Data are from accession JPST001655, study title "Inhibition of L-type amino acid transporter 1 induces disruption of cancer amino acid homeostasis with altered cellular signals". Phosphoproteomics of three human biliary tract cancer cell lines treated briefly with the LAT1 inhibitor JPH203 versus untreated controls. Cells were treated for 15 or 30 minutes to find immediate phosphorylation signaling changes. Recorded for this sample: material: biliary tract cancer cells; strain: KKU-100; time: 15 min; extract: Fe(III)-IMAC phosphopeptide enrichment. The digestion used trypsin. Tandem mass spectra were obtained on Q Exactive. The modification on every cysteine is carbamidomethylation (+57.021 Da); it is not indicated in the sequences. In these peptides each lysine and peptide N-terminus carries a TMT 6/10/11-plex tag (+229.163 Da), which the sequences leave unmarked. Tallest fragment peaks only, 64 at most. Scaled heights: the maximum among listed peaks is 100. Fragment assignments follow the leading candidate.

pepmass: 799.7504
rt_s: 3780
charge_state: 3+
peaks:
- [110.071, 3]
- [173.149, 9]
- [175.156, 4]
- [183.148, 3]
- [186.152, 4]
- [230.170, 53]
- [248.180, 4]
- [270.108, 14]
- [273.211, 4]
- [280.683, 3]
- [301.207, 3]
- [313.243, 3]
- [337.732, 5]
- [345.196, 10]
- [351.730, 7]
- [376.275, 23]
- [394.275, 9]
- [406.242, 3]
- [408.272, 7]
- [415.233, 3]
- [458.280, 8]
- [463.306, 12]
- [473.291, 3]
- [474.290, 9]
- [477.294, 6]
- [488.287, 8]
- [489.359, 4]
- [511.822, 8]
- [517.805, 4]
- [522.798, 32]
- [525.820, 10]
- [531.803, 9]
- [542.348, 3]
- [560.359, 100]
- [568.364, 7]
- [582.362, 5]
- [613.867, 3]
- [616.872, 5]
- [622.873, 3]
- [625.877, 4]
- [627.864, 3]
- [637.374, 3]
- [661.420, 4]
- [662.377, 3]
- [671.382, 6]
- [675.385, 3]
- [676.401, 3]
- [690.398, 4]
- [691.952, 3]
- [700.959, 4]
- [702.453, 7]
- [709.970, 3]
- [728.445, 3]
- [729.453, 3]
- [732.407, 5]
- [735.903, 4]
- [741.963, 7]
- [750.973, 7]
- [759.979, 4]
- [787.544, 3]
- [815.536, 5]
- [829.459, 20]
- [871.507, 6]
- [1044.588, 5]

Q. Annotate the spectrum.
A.
- tag ion, 230.170
- PGD internal, 270.108
- y3++, 280.683
- b1, 345.196
- b2++, 351.730
- y1, 376.275
- b3++, 408.272
- y6++, 415.233
- y2, 463.306
- b4++, 488.287
- b5-H3PO4++, 522.798
- y3-H2O, 542.348
- y3, 560.359
- b7-H3PO4++, 627.864
- b8-H3PO4++, 671.382
- y4, 675.385
- b2, 702.453
- y5, 732.407
- b9-H3PO4++, 735.903
- a3, 787.544
- b3, 815.536
- y6, 829.459
- b5-H3PO4, 1044.588

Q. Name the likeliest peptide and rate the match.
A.
1) DKLCS[Phospho]PLSEPGDPSK (95%)

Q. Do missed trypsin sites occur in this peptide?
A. The peptide has 1, after K2.

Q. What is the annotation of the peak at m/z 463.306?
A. The ion y2 accounts for m/z 463.306: the last 2 residues (SK), charge 1+.

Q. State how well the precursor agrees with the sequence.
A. The theoretical m/z is 799.7495, which gives an error of +1.1 ppm.